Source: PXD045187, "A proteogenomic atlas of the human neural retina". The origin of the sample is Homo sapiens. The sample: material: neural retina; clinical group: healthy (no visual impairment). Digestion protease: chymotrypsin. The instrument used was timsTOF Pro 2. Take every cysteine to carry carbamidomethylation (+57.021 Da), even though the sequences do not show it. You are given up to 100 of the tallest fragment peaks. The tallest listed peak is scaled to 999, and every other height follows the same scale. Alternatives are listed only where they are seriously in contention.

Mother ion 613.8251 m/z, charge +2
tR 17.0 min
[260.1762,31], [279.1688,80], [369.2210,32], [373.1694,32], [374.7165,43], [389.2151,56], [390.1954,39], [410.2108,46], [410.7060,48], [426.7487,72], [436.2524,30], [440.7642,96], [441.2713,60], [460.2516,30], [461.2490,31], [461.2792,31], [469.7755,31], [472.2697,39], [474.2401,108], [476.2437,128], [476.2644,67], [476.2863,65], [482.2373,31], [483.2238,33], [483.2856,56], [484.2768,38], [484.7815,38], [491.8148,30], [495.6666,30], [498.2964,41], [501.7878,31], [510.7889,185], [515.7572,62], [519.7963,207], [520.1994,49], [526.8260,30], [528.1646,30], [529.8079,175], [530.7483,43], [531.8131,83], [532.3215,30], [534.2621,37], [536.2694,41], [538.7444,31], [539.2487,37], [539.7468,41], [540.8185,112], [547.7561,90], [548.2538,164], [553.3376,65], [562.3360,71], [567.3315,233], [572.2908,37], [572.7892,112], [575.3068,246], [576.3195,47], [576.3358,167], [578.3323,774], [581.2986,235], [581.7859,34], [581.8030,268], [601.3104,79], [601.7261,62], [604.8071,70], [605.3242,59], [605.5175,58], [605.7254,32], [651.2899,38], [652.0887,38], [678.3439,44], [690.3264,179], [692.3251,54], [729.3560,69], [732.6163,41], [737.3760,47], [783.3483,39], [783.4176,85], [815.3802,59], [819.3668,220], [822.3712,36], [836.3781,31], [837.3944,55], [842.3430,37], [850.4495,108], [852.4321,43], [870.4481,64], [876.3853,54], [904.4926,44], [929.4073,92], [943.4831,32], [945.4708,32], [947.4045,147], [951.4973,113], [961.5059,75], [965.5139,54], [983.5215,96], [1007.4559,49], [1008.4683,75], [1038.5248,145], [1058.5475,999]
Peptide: APPGGRSNITSLG, 0.99
Modified residues: none
Calculated monoisotopic mass: 1225.6415 Da
Mass error: -4.8 ppm
Explained intensity: 30%
Cleavages seen: 9 of 12
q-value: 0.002
Source protein: Dihydropyrimidinase-related protein 1 (CRMP1, Q14194)
Location: 560-572
Measured neutral mass: 1225.636 Da
Cleavage: one end was not made by the enzyme
Annotated peaks:
m/z 904.4926: y9
m/z 961.5059: y10
m/z 1058.5475: y11
m/z 578.3323: y12^2+
m/z 737.3760: b8
m/z 850.4495: b9
m/z 951.4973: b10
m/z 476.2437: b10^2+
m/z 1038.5248: b11
m/z 576.3195: b12^2+
m/z 472.2697: y5-H2O
m/z 943.4831: y10-H2O
m/z 604.8071: parent-H2O^2+
m/z 605.3242: parent-NH3^2+